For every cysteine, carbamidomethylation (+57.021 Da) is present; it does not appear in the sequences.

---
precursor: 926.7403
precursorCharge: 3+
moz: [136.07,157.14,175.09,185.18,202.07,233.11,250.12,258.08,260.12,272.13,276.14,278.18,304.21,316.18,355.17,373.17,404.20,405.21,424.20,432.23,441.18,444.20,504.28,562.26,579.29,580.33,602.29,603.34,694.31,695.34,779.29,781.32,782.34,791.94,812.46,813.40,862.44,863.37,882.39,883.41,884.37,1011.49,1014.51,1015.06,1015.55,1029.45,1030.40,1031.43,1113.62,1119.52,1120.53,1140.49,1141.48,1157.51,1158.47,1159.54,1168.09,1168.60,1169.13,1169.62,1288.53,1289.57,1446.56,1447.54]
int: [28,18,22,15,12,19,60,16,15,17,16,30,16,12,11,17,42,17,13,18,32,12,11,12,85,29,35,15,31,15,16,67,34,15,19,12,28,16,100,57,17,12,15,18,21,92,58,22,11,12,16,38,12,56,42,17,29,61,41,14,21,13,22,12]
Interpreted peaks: y1 +R = 175.09; y2 +E = 304.21; y3 +Q = 432.23; y4 +F = 579.29; y5 +D = 694.31; y6 +S = 781.32; y7 +T = 882.39; y8 +F = 1029.45; y9 +Q = 1157.51; y10 +M = 1288.53; y12 +GT = 1446.56; b2 +NY = 278.18; b3 +Y = 441.18; y1-H2O = 157.14; y4-NH3 = 562.26; y8-H2O = 1011.49; y9-NH3 = 1140.49; b2-H2O = 260.12; b3-NH3 = 424.20; a2 = 250.12; Y immonium = 136.07; y4 13C = 580.33; y6 13C = 782.34; y7 13C = 883.41; y8 13C = 1030.40; y9-NH3 13C = 1141.48; y9 13C = 1158.47; y10 13C = 1289.57; y12 13C = 1447.54
Sequence: NYYN[Deamidated]GVTGVDTFGTMQFTSDFQER
Confidence in the match: favoured, 75%
Alternatives: NYYNGVTGVDTFGTMQFTSDFQER picked at isotope +1 (outside chance, 5%)

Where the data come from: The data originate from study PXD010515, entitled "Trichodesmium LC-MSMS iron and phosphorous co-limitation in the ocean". Derived from Trichodesmium erythraeum IMS101. Sample conditions: strain: IMS101. Digestion protease: trypsin. Spectra were acquired on Orbitrap Fusion. Fragment tolerance: 0.5 m/z.